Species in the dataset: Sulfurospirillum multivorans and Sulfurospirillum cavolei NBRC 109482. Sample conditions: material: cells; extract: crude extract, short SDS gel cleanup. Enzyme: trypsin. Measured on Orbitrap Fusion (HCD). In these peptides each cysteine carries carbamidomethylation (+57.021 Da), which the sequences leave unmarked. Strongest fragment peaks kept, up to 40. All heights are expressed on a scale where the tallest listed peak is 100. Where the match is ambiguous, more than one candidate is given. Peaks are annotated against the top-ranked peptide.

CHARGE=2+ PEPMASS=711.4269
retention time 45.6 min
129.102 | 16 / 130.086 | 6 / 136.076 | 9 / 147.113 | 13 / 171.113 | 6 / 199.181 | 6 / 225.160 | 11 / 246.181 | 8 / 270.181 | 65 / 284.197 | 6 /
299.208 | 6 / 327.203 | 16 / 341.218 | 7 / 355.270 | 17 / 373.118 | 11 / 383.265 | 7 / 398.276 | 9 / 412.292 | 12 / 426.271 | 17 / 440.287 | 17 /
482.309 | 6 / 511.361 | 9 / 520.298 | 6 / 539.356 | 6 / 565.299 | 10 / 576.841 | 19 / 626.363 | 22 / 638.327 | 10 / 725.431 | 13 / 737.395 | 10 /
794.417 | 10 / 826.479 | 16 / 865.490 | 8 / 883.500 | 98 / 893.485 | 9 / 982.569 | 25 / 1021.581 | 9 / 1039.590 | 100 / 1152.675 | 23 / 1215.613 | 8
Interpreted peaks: a2 at 129.102, y1-NH3 at 130.086, y1 at 147.113, GI internal at 171.113, y2 at 246.181, b3 at 270.181, GII internal at 284.197, IGVG internal at 327.203, GIIG internal at 341.218, a4 at 355.270, b4 at 383.265, a5 at 412.292, b5 at 440.287, y4 at 482.309, a6 at 511.361, y11 2+ at 520.298, b6 at 539.356, y12 2+ at 576.841, y6 at 626.363, y7 at 725.431, y8 at 826.479, y9-H2O at 865.490, y9 at 883.500, y10 at 982.569, y11-H2O at 1021.581, y11 at 1039.590, y12 at 1152.675
Hits: {"VGIIGVGTVGSHVVK": "firm, 99%"}
PTMs: none
Calculated mass: 1420.8402 Da
Error: -0.7 ppm
Share of listed intensity explained: 82%
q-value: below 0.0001
Neutral mass: 1420.839 Da